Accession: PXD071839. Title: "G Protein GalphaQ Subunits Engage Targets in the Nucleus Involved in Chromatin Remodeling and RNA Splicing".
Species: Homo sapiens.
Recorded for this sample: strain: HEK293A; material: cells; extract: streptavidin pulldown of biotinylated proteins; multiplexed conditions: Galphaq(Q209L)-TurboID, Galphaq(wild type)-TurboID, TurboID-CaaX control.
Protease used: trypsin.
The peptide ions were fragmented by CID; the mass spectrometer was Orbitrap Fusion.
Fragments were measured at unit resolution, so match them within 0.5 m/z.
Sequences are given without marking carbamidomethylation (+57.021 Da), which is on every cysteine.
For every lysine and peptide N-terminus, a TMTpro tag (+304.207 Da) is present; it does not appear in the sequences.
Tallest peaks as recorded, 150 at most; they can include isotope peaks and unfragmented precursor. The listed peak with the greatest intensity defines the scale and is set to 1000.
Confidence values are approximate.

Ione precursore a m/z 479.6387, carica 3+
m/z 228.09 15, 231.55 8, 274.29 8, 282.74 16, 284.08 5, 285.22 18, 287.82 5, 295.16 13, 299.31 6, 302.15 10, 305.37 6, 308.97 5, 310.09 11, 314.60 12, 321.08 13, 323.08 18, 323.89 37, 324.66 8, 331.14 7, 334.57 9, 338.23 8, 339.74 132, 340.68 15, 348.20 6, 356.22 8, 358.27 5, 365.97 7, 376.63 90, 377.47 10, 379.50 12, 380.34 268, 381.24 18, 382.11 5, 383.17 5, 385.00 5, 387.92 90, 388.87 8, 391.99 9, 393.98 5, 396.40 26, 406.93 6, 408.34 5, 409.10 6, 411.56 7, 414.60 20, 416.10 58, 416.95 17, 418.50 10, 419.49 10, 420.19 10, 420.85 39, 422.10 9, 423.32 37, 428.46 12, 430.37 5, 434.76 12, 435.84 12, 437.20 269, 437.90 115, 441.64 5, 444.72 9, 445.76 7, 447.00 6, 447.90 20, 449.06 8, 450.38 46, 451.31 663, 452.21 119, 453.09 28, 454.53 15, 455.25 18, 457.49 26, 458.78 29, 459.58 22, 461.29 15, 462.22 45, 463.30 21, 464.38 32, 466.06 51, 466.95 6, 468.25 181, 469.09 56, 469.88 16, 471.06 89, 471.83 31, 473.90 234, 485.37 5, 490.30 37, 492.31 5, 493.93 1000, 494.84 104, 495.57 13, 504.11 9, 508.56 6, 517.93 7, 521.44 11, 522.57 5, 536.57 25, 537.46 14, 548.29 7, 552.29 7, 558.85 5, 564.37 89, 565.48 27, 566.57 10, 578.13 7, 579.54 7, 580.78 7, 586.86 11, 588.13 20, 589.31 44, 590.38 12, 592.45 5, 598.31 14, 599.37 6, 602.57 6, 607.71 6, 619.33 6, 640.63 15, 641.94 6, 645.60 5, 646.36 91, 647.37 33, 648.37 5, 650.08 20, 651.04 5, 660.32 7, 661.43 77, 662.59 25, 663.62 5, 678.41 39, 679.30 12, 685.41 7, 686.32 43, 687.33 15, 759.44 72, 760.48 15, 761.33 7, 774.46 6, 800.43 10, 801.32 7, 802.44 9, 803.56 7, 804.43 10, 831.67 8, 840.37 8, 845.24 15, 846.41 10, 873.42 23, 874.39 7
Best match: ANVGLNLK
Match confidence: very strong, 99%
PTMs: only the fixed ones; Theoretical neutral mass: 1435.9008 Da; Share of listed intensity explained: 62%; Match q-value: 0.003; From protein: 5'-3' exoribonuclease 1 (XRN1, Q8IZH2); Location: 951-958; Organism: Homo sapiens; Precursor neutral mass: 1435.894 Da; Residues the ladder does not order: A1-N2
Ions assigned: y1 (451.31) | y2 (564.37) | y3 (678.41) | y3^2 (339.74) | y4^2 (396.40) | b2 (490.30) | b3 (589.31) | b4 (646.36) | b5 (759.44) | b5^2 (380.34) | b6 (873.42) | b6^2 (437.20) | b7^2 (493.93) | y3-17 (661.43) | y4-17^2 (387.92) | a2 (462.22) | precursor-18^3 (473.90) | y1+i (452.21) | y2+i (565.48) | b3+i (590.38) | b4+i (647.37) | y3-17+i (662.59) | y3+i (679.30) | b5+i (760.48) | b6+i (874.39)